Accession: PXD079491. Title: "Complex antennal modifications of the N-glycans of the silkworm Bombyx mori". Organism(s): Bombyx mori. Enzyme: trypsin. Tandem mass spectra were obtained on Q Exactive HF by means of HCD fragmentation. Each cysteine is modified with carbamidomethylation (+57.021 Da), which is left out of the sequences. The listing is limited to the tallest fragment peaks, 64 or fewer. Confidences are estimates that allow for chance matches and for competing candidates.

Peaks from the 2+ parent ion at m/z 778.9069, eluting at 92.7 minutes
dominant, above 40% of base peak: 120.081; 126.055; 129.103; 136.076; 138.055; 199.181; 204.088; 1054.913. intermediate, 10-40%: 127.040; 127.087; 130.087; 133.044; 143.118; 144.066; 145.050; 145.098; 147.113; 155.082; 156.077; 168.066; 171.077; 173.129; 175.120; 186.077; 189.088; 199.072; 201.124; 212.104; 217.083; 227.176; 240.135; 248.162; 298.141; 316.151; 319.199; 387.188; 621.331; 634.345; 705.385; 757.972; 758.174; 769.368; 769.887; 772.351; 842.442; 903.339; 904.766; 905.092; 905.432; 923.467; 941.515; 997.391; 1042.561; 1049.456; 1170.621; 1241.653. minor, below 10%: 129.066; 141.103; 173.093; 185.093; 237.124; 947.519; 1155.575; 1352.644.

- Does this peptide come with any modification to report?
  None to report.

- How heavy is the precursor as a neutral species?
  The neutral mass is 1555.799 Da, from (m/z − 1.00728) × 2.

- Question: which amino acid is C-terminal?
  K = lysine.

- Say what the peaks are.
  y1-18 129.103
y1 147.113
b3-18 298.141
y8 842.442
b2 217.083
y1-17 130.087
y10 1042.561
b3 316.151
y12 1241.653
y7 705.385
b4 387.188
b2-18 199.072
a2 189.088
y9 941.515
y12^2 621.331
y2 248.162
prec-18^2 769.887
y3 319.199
y11 1170.621
y6 634.345
b9 923.467

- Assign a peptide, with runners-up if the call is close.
  1. DTVAQTVHATVDATK (confidence 99%)